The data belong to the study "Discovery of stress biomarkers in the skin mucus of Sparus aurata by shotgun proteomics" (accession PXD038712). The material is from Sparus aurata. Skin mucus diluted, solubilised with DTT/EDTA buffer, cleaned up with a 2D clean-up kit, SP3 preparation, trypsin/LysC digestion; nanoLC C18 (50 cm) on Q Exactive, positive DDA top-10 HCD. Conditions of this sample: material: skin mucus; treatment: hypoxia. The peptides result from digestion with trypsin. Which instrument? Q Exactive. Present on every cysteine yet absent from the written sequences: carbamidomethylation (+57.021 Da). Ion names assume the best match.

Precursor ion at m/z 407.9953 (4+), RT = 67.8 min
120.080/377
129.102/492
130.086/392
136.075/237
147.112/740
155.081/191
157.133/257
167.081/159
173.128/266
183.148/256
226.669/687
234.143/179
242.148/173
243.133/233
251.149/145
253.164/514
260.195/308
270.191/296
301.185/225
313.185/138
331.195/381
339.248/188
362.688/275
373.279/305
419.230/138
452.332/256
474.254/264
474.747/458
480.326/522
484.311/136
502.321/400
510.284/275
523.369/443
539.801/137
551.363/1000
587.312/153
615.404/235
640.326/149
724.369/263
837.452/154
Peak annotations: 147.11 (y1 +K) | 234.14 (y2 +S) | 331.20 (y3 +P) | 587.31 (y5 +QQ) | 724.37 (y6 +H) | 362.69 (y6++) | 837.45 (y7 +L) | 419.23 (y7++) | 539.80 (y9++ +IQ) | 270.19 (b2 +LR) | 480.33 (b4 +PI) | 551.36 (b5 +A) | 129.10 (y1-H2O) | 130.09 (y1-NH3) | 313.19 (y3-H2O) | 474.25 (y8-H2O++) | 474.75 (y8-NH3++) | 253.16 (b2-NH3) | 339.25 (a3) | 452.33 (a4) | 523.37 (a5) | 242.15 (internal IQ) | 251.15 (internal LH)
Rank 1: LRPIAIQLHQQPSK
Certainty: high
Mods: none; Calculated monoisotopic mass: 1627.9522 Da; Precursor mass error: -0.1 ppm; Bond coverage: 9 of 13; Order taken from the database: L1-R2, P3-I4, I6-Q7